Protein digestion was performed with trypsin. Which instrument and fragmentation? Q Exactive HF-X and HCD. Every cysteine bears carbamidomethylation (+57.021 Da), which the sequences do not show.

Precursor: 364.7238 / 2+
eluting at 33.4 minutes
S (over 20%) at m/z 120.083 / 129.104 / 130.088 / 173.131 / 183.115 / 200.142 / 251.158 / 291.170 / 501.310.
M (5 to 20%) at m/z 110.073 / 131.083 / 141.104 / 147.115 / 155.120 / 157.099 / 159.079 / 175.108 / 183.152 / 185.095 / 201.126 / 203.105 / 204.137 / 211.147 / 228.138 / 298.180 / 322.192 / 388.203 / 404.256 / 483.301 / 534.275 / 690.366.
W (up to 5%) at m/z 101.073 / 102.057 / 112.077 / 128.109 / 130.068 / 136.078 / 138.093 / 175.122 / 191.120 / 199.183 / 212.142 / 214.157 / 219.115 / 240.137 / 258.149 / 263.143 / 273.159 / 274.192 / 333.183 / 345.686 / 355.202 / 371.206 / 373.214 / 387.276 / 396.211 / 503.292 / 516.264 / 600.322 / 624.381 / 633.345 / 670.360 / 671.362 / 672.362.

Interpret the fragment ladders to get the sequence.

Converting the precursor at m/z 364.7238 (2+) to neutral mass gives 727.433 Da.

y series read C-terminus first; origin at water plus a proton (19.018):
y1 147.115: +128.097 = K
y2 204.137: +57.022 = G
y3 291.170: +87.033 = S
y4 404.256: +113.086 = L/I
y5 501.310: +97.054 = P
Between the last y ion and the whole peptide (MH+): 227.13 = possibly A + R, or L/I + N, or Q + V (order not shown)

Putting the steps together: <227.13>PLSGK. This is not a full sequence. Each L may be isoleucine.

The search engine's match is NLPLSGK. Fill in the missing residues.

Gap 227.13 -> NL (227.127)
Calculated mass 727.423 Da; observed 727.433 Da.

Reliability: high, 99%
Peaks accounted for:
m/z 200.142: a2
m/z 501.310: y5
m/z 291.170: y3
m/z 130.088: y1-NH3
m/z 173.131: internal LS-CO
m/z 183.115: internal LS-H2O
m/z 129.104: y1-H2O
m/z 251.158: y5++
m/z 404.256: y4
m/z 228.138: b2
m/z 183.152: internal LP-CO
m/z 201.126: internal LS
m/z 147.115: y1
m/z 211.147: internal LP
m/z 204.137: y2
m/z 298.180: internal PLS
m/z 483.301: y5-H2O
m/z 240.137: internal LSG-H2O
m/z 355.202: internal PLSG
m/z 273.159: y3-H2O
m/z 258.149: internal LSG